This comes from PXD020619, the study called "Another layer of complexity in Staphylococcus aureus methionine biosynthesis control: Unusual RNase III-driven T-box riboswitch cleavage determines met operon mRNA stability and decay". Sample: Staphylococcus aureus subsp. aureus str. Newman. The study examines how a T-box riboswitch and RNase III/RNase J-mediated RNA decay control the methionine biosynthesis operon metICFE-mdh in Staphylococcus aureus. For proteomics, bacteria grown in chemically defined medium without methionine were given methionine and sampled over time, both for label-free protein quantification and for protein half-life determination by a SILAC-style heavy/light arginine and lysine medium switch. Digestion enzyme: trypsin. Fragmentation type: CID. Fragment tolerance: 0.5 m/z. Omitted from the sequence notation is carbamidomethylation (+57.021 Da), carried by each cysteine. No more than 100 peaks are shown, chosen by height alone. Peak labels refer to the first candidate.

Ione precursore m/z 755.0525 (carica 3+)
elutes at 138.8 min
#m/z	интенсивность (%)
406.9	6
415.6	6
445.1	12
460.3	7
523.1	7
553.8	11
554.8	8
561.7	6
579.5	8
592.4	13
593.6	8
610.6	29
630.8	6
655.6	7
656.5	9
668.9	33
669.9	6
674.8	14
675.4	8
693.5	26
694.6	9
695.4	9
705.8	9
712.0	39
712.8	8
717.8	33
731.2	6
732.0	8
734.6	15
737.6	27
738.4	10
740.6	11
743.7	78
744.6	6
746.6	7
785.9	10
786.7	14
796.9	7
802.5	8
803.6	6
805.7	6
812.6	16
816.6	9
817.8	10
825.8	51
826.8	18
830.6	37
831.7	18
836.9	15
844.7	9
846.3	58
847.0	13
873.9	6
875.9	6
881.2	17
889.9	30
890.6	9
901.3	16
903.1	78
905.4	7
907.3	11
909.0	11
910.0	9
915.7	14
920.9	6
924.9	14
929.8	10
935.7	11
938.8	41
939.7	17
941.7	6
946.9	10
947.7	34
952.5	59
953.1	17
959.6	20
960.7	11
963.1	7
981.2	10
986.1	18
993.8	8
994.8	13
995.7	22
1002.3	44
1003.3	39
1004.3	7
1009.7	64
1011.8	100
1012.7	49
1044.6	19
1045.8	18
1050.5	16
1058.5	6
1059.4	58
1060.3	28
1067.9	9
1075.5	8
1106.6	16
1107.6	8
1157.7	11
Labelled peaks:
mz,ion
592.4,y5
693.5,y6
830.6,y7
959.6,y8
1106.6,y9
610.6,y10^2+
825.8,y14^2+
889.9,y15^2+
1011.8,y17^2+
802.5,b7
915.7,b8
1044.6,b9
523.1,b9^2+
1157.7,b10
579.5,b10^2+
938.8,b16^2+
1059.4,b18^2+
717.8,b12^2+ or y18^3+
694.6,y6 isotope
831.7,y7 isotope
960.7,y8 isotope
1107.6,y9 isotope
ID: LQEDKGMIELFEHTFGLQK
ID confidence: 99%
Mods: none | Chemical formula: C102H159N25O31S | Error: +0.1 ppm | Matched intensity: 30% | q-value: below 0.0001 | Protein match: Uncharacterized protein (NWMN_2557, A0A0H3KAQ6) | Residues: 23-41 | Protein's organism: Staphylococcus aureus | Residues the ladder does not order: L1-Q2, E3-D4, G6-M7, F15-G16, L17-Q18